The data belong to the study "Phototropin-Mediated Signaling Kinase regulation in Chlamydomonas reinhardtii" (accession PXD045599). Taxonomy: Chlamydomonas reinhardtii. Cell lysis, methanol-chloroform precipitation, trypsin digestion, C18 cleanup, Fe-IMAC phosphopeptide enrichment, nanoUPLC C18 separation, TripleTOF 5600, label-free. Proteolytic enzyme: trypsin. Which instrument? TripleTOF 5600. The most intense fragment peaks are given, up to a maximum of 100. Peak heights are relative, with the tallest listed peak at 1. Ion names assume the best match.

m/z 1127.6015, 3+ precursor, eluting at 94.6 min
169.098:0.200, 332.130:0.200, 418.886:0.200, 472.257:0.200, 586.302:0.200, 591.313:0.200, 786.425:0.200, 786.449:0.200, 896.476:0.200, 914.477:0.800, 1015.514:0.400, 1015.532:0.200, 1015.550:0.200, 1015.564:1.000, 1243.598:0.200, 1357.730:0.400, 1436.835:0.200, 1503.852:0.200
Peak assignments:
- 472.26: y_4+
- 586.30: y_5+
- 786.43: y_7+
- 914.48: y_9+
- 1015.51: b_10+
- 896.48: y_9-H2O+
First choice: VFNGSGKPIDGGPPILAEQFLDITGASINPAER
Probability correct: 60%
Observed mass: 3379.783 Da